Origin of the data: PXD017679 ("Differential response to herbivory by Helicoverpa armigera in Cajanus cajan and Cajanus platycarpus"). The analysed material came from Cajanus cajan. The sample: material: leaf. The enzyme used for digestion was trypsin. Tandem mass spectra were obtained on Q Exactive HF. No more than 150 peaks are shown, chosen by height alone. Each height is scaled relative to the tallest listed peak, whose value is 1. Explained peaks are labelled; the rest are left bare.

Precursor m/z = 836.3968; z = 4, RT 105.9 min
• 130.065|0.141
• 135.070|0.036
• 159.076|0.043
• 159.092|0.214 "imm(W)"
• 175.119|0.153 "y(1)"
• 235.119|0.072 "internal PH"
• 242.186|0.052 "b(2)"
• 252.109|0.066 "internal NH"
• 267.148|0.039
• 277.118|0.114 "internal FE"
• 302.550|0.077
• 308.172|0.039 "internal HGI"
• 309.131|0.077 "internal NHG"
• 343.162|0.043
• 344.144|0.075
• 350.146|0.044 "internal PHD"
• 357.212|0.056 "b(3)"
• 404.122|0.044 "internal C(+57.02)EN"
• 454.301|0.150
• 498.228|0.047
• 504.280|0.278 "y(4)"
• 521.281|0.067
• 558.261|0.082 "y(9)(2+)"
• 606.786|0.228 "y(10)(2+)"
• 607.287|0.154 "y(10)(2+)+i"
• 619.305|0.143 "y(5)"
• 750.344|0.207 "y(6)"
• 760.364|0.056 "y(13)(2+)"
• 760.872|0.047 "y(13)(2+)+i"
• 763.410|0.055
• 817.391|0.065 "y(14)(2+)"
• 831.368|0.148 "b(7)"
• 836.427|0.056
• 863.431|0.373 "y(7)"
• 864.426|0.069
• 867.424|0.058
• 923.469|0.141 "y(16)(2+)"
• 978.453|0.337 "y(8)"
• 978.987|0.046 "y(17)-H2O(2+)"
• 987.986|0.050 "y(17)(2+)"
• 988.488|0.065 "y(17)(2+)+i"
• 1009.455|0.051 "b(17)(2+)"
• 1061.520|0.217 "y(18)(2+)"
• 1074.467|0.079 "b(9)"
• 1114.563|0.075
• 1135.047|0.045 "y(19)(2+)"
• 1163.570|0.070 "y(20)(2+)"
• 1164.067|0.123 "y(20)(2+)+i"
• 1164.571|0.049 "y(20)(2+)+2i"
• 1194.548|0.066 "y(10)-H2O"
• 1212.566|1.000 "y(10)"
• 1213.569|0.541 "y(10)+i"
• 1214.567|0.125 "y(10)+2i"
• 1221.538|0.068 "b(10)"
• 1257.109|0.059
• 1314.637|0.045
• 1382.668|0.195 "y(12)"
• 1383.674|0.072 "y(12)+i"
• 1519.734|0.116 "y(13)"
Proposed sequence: IKDAC(+57.02)ENWGFFELVNHGIPHDLMDTVER (almost certain)
Theoretical neutral mass: 3341.5598 Da | Share of listed intensity explained: 84% | Backbone bonds with an ion: 20 of 27 | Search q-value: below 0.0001 | Source protein: aminocyclopropanecarboxylate oxidase (KK1_005770, A0A151U1I2) | Protein positions: 24-51 | Organism: Cajanus cajan | Precursor neutral mass: 3341.558 Da